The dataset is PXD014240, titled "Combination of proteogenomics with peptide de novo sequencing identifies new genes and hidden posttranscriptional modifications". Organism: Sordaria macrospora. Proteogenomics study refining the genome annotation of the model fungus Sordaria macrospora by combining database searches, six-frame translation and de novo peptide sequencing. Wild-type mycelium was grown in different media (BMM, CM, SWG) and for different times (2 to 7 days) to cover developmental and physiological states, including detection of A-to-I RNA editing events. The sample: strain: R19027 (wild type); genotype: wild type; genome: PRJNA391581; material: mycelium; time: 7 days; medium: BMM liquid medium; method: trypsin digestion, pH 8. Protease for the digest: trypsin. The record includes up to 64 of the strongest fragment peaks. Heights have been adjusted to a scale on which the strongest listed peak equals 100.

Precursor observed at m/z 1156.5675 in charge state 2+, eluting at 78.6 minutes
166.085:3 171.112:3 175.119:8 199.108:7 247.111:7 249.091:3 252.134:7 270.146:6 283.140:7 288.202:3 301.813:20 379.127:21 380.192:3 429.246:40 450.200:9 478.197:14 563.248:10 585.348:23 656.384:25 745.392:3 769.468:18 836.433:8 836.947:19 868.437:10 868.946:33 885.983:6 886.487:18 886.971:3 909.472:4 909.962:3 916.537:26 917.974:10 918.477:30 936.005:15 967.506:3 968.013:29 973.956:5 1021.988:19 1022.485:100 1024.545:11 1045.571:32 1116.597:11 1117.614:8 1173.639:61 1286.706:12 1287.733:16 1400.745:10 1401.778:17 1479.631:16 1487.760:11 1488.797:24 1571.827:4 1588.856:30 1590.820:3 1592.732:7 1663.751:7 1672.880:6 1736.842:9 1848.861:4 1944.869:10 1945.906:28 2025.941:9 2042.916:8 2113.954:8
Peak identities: internal PNA (283.140); b3 (379.127); y4 (429.246); a4 (450.200); b4 (478.197); y5 (585.348); y6 (656.384); y7 (769.468); y16^2 (868.437); y17-NH3^2 (909.472); y8 (916.537); y17^2 (917.974); y18^2 (967.506); y9 (1045.571); y10 (1116.597); y11 (1173.639); y12 (1286.706); y13 (1400.745); y15-NH3 (1571.827); y15 (1588.856)
Matches:
1. NC[+47.9847]IVVM[+15.9949]TSNLGAEFLARPNAK	0.85
2. something unlisted	0.15
Mods: trioxidation on C2 and oxidation on M6
Chemical formula: C97H162N28O33S2
Calculated mass: 2311.1301 Da
Precursor error: -4.2 ppm
Backbone bonds with an ion: 14 of 20
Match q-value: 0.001
Taxon: Sordaria macrospora
Observed mass: 2311.120 Da
Residues the ladder does not order: N1-I3, T7-S8, P18-K21